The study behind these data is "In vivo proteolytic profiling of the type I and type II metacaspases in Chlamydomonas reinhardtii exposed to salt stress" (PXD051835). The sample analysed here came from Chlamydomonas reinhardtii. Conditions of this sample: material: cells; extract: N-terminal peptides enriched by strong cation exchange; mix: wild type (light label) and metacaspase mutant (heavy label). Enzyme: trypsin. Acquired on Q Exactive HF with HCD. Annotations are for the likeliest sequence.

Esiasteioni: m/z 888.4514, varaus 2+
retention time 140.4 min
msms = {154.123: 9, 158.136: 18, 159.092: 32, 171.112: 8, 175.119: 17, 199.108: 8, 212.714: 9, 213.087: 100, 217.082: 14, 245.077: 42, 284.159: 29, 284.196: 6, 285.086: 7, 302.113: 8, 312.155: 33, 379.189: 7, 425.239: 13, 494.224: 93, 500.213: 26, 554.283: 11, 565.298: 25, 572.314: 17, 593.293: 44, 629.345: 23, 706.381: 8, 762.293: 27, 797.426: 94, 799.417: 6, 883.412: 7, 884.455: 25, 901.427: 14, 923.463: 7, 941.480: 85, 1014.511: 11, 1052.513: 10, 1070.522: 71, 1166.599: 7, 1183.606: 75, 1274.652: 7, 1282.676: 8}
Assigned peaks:
171.112 → int. GL
175.119 → y1
213.087 → int. PD
312.155 → int. PDV
425.239 → int. LPDV
494.224 → b5
554.283 → int. PDVLE
565.298 → a6
572.314 → y6
593.293 → b6
706.381 → b7
797.426 → y9
884.455 → y10
923.463 → y11-H2O
941.480 → y11
1052.513 → y12-H2O
1070.522 → y12
1183.606 → y13
1282.676 → y14
ID: (pyro)-QGLPDVLEGSPAGPGGSVR [99%]
Mods: cyclisation to pyroglutamate on the N-terminus | Formula: C76H122N22O27 | Error: +1.8 ppm | Explained intensity: 70% | Bond coverage: 8 of 18 | Protein match: Mannose-6-phosphate isomerase (CHLRE_02g147650v5, A0A2K3E3M9) | Protein positions: 309-327 | Taxon: Chlamydomonas reinhardtii